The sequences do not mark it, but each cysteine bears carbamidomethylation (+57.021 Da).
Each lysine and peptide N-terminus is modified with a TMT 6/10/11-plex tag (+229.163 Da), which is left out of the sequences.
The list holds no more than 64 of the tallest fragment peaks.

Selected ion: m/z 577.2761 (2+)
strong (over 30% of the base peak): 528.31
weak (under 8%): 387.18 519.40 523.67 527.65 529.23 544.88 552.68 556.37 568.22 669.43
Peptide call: S[Phospho]PSVSPDR
Posterior probability: 35%
Next best: SPSVS[Phospho]PDR, 20%; SPS[Phospho]VSPDR, 5%
The fragments leave the site open.
Assigned peaks for the leading candidate:
| m/z | ion |
|---|---|
| 387.18 | y3 |
| 556.37 | y5-NH3 |
| 669.43 | b5-H3PO4 |
| 528.31 | precursor-H3PO4++ |
| 568.22 | precursor-H2O++ |

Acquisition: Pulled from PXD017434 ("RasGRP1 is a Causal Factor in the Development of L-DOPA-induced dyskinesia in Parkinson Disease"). Sampled organism(s): Mus musculus. The sample: material: striatum; treatment: L-DOPA; extract: phosphopeptide enrichment (Fe-NTA). Digestion: trypsin. Acquired on Orbitrap Fusion with CID. MS2 resolution: low (0.5 m/z tolerance).